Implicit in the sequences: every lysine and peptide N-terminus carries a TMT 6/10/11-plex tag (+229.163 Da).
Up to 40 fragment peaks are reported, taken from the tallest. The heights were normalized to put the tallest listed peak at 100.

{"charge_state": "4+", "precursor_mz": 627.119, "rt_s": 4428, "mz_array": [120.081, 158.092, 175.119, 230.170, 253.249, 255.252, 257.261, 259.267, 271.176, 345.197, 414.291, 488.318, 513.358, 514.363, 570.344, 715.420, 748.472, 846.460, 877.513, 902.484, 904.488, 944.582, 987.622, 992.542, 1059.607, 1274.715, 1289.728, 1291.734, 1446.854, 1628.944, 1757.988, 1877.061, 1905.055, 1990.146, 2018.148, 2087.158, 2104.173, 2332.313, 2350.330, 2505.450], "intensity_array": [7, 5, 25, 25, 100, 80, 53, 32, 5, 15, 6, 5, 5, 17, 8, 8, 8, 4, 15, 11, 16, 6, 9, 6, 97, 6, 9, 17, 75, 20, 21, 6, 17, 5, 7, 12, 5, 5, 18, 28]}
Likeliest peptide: DLKEDPKDEFLSLLR, 0.99
Mods: only the fixed ones | Cleavages seen: 9 of 14 | Residues whose order the peaks leave open: L2-E4, P6-K7, S12-L14
Marked peaks:
- y1, 175.119
- y4, 488.318
- y6, 748.472
- y7, 877.513
- y8, 992.542
- y10, 1446.854
- b1, 345.197
- b4, 944.582
- b5, 1059.607
- b8, 1628.944
- b9, 1757.988
- b10, 1905.055
- b11, 2018.148
- y1-NH3, 158.092
- y2-NH3, 271.176
- y10-NH3++, 715.420
- b12-H2O, 2087.158
- a10, 1877.061
- a11, 1990.146
- precursor, 2505.450
- int(DPK), 570.344
- int(PKDEF), 846.460
- immonium F, 120.081
- tag ion, 230.170

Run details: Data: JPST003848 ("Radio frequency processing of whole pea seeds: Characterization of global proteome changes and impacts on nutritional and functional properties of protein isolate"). Sample: Lathyrus oleraceus subsp. oleraceus. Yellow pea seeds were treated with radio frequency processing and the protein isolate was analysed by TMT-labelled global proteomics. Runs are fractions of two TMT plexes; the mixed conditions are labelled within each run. Digest: trypsin. Spectra from Q Exactive.